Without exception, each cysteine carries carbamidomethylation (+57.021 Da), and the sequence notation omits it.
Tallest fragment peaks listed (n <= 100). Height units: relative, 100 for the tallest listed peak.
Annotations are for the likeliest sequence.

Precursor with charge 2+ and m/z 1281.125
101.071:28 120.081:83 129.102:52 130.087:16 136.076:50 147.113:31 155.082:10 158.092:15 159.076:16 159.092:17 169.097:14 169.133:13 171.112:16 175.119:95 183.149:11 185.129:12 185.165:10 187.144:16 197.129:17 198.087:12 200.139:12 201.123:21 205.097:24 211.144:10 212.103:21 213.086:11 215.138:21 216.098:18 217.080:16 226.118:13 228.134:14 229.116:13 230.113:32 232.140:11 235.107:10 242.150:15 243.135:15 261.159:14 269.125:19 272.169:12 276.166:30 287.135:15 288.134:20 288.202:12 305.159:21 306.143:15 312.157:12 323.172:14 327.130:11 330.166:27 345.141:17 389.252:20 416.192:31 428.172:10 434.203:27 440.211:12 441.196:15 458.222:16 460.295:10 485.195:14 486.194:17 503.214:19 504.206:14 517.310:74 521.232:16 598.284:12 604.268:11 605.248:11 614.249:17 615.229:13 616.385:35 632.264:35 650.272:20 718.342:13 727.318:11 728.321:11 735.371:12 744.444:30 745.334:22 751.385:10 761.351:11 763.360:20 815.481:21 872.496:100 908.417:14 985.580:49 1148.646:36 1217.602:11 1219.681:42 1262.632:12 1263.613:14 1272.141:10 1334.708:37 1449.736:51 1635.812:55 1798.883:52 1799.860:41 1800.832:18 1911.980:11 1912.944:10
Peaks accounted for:
m/z 175.119: y1 +R
m/z 276.166: y2 +T
m/z 389.252: y3 +I
m/z 460.295: y4 +A
m/z 517.310: y5 +G
m/z 616.385: y6 +V
m/z 744.444: y7 +Q
m/z 815.481: y8 +A
m/z 872.496: y9 +G
m/z 985.580: y10 +L
m/z 1148.646: y11 +Y
m/z 1219.681: y12 +A
m/z 1334.708: y13 +D
m/z 1449.736: y14 +D
m/z 1635.812: y15 +W
m/z 1798.883: y16 +Y
m/z 1911.980: y17 +I
m/z 205.097: b2 +FG
m/z 306.143: b3 +T
m/z 434.203: b4 +Q
m/z 521.232: b5 +S
m/z 650.272: b6 +E
m/z 763.360: b7 +I
m/z 158.092: y1-NH3
m/z 288.134: b3-H2O
m/z 416.192: b4-H2O
m/z 504.206: b5-NH3
m/z 632.264: b6-H2O
m/z 908.417: b8-H2O
m/z 735.371: a7
m/z 159.076: int GT
m/z 171.112: int LG
m/z 185.129: int AI
m/z 187.144: int IT-CO
m/z 197.129: int IT-H2O
m/z 198.087: int QS-H2O
m/z 200.139: int QV-CO
m/z 212.103: int TQ-H2O
m/z 215.138: int IT
m/z 216.098: int QS
m/z 217.080: int SE
m/z 228.134: int QV
m/z 230.113: int TQ
m/z 235.107: int AY
m/z 242.150: int LGA
m/z 243.135: int EI
m/z 269.125: int GTQ-H2O
m/z 287.135: int GTQ
m/z 312.157: int SEI-H2O
m/z 327.130: int QSE-H2O
m/z 330.166: int SEI
m/z 345.141: int QSE
m/z 458.222: int QSEI
m/z 101.071: Q immonium
m/z 120.081: F immonium
m/z 136.076: Y immonium
m/z 159.092: W immonium
Call: FGTQSEIYWDDAYLGAQVGAITR - 99%
Modified residues: none | Chemical formula: C116H169N29O37 | Calculated monoisotopic mass: 2560.2234 Da | Explained intensity: 71% | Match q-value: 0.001 | Stretches of unproven order: F1-G2

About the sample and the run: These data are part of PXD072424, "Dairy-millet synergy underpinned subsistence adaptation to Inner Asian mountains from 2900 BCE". The proteins underwent trypsin digestion. MS instrument: Q Exactive HF.